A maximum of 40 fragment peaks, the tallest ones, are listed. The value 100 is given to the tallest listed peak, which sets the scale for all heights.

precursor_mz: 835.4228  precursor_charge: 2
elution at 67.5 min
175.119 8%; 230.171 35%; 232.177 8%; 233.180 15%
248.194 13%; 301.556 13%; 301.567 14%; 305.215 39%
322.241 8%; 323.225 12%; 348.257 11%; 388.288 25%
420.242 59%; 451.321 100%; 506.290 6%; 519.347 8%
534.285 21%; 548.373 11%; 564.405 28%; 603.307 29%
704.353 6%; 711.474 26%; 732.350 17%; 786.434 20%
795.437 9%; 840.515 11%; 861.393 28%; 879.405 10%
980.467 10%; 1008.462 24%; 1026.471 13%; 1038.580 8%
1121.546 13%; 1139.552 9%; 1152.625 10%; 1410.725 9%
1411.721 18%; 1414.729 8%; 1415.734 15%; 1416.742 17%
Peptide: [+304.2071]-DNS[+79.9663]EEFLK[+304.2071] (0.99)
Modifications: a TMTpro tag on the N-terminus, phosphorylation on S3 and a TMTpro tag on K8
Calculated monoisotopic mass: 1668.8257 Da
Protein match: Ataxin-2 (Atxn2, O70305)
Taxon: Mus musculus
Observed mass: 1668.831 Da
Stretches of unproven order: S3-E4
Annotated peaks: 451.32 (y_1) | 420.24 (b_1) | 305.22 (intact tag) | 603.31 (b_3-H3PO4) | 564.41 (y_2) | 861.39 (b_5-H3PO4) | 711.47 (y_3) | 1008.46 (b_6-H3PO4) | 534.29 (b_2) | 786.43 (precursor-H3PO4++) | 732.35 (b_4-H3PO4) | 1121.55 (b_7-H3PO4) | 840.52 (y_4) | 1152.63 (y_7-H3PO4) | 1038.58 (y_6-H3PO4) | 506.29 (a_2)

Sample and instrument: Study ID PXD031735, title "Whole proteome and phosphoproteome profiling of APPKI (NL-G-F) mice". The sample was obtained from Mus musculus. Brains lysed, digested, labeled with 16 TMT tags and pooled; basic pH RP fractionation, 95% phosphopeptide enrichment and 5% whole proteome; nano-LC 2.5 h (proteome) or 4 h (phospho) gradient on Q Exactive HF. Recorded for this sample: material: brain. The digesting enzyme was trypsin. Measured on Q Exactive HF (HCD).